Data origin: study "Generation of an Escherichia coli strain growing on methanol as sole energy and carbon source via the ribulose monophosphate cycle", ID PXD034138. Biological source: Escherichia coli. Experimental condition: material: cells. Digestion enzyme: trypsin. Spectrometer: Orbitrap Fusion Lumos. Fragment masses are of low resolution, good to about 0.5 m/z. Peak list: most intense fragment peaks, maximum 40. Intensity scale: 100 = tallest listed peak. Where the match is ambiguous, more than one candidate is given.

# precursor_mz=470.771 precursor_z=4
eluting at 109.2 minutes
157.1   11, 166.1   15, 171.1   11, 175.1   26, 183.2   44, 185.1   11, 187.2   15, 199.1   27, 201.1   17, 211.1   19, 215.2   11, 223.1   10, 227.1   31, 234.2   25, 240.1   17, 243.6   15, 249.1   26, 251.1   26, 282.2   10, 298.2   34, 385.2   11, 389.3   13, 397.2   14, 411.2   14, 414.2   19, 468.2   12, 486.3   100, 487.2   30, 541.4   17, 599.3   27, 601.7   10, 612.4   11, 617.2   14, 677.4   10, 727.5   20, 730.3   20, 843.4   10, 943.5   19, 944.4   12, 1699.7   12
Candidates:
1. LYLHPEALSEKLPTLR - fairly high, 90%
Modifications: none; Share of listed intensity explained: 40%; Cleavages seen: 7 of 15; Species: Escherichia coli; Residues whose order the peaks leave open: L1-H4, P5-L8, S9-E10, T14-L15
Assigned peaks:
y1	175.1
y3	389.3
y4	486.3
y4 2+	243.6
y5	599.3
y6	727.5
y8	943.5
y12 2+	677.4
y1-H2O	157.1
y4-H2O	468.2
a2	249.1
y4 isotope	487.2
y8 isotope	944.4